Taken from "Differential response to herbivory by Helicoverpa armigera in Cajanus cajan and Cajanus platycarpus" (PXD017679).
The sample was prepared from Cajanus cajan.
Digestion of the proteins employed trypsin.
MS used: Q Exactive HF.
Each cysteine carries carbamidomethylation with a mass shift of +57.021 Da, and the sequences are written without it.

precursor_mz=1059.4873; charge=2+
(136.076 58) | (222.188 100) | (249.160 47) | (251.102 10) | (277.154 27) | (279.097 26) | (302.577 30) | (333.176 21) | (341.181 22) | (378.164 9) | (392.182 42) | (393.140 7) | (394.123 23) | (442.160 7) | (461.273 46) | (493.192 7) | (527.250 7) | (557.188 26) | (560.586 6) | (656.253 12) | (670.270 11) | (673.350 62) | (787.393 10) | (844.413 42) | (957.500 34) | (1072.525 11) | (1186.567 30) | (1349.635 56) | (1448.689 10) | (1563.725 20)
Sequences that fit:
#1 IYDYDVYNDLGNPDKGEK (confidence 99%)
Modifications: none
Share of listed intensity explained: 81%
Bond coverage: 13 of 17
Protein: Lipoxygenase (KK1_013810, A0A151SUB3)
Measured neutral mass: 2116.960 Da
Residues the ladder does not order: I1-Y2, P13-D14, G16-K18
Ions assigned: 333.176 is y3, 461.273 is y4, 673.350 is y6, 787.393 is y7, 844.413 is y8, 957.500 is y9, 1072.525 is y10, 1186.567 is y11, 1349.635 is y12, 1448.689 is y13, 1563.725 is y14, 277.154 is b2, 392.182 is b3, 670.270 is b5, 249.160 is a2, 251.102 is internal YD-CO, 279.097 is internal YD, 341.181 is internal PDK, 378.164 is internal YDV, 393.140 is internal YND, 394.123 is internal DYD, 442.160 is internal YDY, 493.192 is internal DYDV, 557.188 is internal YDYD, 136.076 is Imm-Y